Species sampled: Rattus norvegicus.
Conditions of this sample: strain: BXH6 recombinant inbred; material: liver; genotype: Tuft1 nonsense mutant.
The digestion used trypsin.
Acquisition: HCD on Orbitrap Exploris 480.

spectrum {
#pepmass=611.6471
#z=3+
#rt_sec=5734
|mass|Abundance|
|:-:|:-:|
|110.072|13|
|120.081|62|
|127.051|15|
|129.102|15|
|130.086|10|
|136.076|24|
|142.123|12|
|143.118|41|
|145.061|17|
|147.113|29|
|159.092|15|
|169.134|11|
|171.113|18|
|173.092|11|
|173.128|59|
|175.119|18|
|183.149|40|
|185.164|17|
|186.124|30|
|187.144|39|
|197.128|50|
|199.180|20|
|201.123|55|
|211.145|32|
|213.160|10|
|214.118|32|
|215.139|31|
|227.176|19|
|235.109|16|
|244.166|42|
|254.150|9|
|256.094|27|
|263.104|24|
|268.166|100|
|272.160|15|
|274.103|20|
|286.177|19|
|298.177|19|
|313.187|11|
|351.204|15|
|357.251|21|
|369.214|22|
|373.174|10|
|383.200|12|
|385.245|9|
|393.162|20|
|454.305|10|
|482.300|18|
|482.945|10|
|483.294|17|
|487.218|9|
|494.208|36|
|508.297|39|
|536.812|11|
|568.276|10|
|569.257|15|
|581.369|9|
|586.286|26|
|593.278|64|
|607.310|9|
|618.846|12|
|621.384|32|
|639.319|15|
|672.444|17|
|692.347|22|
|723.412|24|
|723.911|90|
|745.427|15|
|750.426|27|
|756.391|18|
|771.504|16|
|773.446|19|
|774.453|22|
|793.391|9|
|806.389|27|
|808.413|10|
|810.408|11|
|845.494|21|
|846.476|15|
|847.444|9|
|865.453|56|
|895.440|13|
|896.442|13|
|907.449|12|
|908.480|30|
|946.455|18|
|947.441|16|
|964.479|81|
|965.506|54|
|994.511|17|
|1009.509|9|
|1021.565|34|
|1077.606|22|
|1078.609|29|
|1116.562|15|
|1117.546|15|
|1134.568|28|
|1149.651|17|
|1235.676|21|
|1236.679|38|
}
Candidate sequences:
- GSEVNVIGIGTNVVTC[Methylthio]PK - very strong
Modifications: methylthio (MMTS) blocking on C16
Formula: C77H133N21O26S2
Calculated mass: 1831.9172 Da
Precursor mass error: +1.2 ppm
Share of listed intensity explained: 25%
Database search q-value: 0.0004
Precursor neutral mass: 1831.919 Da
Order taken from the database: G1-S2, I9-G10
Marked peaks:
* 127.051 = b2-H2O
* 129.102 = y1-H2O
* 130.086 = y1-NH3
* 145.061 = b2
* 147.113 = y1
* 244.166 = y2
* 254.150 = IGT-H2O internal
* 256.094 = b3-H2O
* 272.160 = IGT internal
* 274.103 = b3
* 313.187 = VNV internal
* 373.174 = b4
* 393.162 = y3
* 487.218 = b5
* 494.208 = y4
* 568.276 = b6-H2O
* 569.257 = b6-NH3
* 586.286 = b6
* 593.278 = y5
* 692.347 = y6
* 756.391 = b8
* 806.389 = y7
* 907.449 = y8
* 908.480 = b10-H2O
* 946.455 = y9-H2O
* 947.441 = y9-NH3
* 1116.562 = y11-H2O
* 1117.546 = y11-NH3
* 1134.568 = y11
Another precursor seems to contribute: LTAVPLSALVDEPVHIR, charge 3, m/z 610.69; its peaks: y1 175.119, b2 215.139, b3 286.177, b4 385.245, b5 482.300, y5 621.384, y6 750.426, y7 865.453, y9 1077.606, y11 1235.676